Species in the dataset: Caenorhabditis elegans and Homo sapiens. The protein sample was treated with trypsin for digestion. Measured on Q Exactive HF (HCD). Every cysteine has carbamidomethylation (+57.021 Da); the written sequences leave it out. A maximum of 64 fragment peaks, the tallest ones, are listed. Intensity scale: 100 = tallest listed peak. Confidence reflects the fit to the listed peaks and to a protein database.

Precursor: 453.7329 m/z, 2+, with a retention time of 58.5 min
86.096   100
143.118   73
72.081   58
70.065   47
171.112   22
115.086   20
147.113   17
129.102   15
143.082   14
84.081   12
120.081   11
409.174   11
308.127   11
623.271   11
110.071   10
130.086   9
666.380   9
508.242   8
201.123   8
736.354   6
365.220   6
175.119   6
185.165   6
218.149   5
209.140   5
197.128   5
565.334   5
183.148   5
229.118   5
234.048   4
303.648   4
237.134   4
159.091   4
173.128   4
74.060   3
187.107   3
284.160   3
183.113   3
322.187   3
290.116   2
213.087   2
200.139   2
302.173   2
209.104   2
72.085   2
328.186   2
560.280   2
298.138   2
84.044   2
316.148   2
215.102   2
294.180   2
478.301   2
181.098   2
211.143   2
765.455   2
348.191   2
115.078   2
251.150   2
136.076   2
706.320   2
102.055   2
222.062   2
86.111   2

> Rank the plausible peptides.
{"GIIDDVM(+15.99)K": "95%"}

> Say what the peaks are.
* 72.081 = imm(V)
* 84.081 = imm(K-NH3)
* 86.096 = imm(L/I)
* 129.102 = y1-H2O
* 130.086 = y1-NH3
* 143.118 = a2
* 147.113 = y1
* 171.112 = b2
* 187.107 = int DV-CO
* 201.123 = int ID-CO
* 215.102 = int DV
* 229.118 = int ID
* 508.242 = y4
* 623.271 = y5
* 736.354 = y6

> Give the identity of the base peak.
Assignment for m/z 86.096: imm(L/I), i.e. the immonium ion of leucine or isoleucine.

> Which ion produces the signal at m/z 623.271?
m/z 623.271 is identified as y5, representing the last 5 residues (DDVMK), charge 1+.

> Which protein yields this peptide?
Centrosomal protein of 76 kDa (CEP76, Q8TAP6, Homo sapiens), residues 60 to 67.

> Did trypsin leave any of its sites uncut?
None.